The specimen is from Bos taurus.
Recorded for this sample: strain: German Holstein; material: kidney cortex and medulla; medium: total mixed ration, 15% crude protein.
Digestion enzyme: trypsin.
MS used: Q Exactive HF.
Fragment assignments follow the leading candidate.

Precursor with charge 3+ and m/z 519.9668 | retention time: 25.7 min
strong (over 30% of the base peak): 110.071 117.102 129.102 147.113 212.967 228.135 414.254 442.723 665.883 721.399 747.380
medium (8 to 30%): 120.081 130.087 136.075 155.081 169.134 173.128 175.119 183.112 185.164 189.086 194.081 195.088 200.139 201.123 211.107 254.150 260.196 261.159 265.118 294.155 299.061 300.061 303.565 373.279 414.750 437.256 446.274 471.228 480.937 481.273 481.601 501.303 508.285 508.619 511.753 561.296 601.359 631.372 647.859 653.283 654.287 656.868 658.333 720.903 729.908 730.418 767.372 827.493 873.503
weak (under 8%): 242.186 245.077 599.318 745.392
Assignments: 129.102 (y1-H2O), 130.087 (y1-NH3), 147.113 (y1), 200.139 (a2), 211.107 (b2-NH3), 228.135 (b2), 242.186 (y2-H2O), 260.196 (y2), 373.279 (y3), 437.256 (y7 2+), 501.303 (y8 2+), 601.359 (y10 2+), 665.883 (y11 2+), 720.903 (y12-H2O 2+), 721.399 (y12-NH3 2+), 729.908 (y12 2+), 873.503 (y7)
Leading candidate: VQESLKKQEDLLK
Chance of being right: 0.99
Formula: C68H120N18O23; Monoisotopic mass: 1556.8774 Da; Bonds covered: 8 of 12; Source protein: Programmed cell death 6-interacting protein (PDCD6IP, E1BKM4); Residues: 620-632; Protein's organism: Bos taurus; Neutral mass: 1556.879 Da